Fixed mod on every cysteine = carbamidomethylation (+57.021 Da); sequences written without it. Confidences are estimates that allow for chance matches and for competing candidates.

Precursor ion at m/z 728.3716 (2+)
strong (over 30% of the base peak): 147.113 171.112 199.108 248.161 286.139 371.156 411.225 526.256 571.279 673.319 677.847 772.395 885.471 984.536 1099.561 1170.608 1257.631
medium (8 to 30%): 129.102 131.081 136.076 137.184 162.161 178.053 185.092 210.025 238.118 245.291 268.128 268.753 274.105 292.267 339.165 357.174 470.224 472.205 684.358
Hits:
#1 TPSADVLVFDYTK - high
Mods: none
Molecular formula: C67H102N14O22
Precursor error: -0.5 ppm
Share of listed intensity explained: 88%
Bond coverage: 12 of 12
Observed mass: 1454.729 Da
Order not fixed by the main ion series: none
Annotation: y1 at 147.11, y2 at 248.16, y3 at 411.23, y4 at 526.26, y5 at 673.32, y6 at 772.40, y7 at 885.47, y8 at 984.54, y9 at 1099.56, y10 at 1170.61, y11 at 1257.63, y12++ at 677.85, b2 at 199.11, b3 at 286.14, b4 at 357.17, b5 at 472.21, b6 at 571.28, b7 at 684.36, y1-H2O at 129.10, b3-H2O at 268.13, b4-H2O at 339.17, a2 at 171.11, PS internal at 185.09, SAD internal at 274.11, PSAD internal at 371.16, PSADV internal at 470.22, Y immonium at 136.08

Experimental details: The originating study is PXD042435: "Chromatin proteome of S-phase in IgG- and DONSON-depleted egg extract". The sample originates from Xenopus laevis. Sample details: material: egg extract replicating chromatin; fraction: band 08. Proteins were proteolysed with trypsin. Note that the instrument was Orbitrap Fusion Lumos.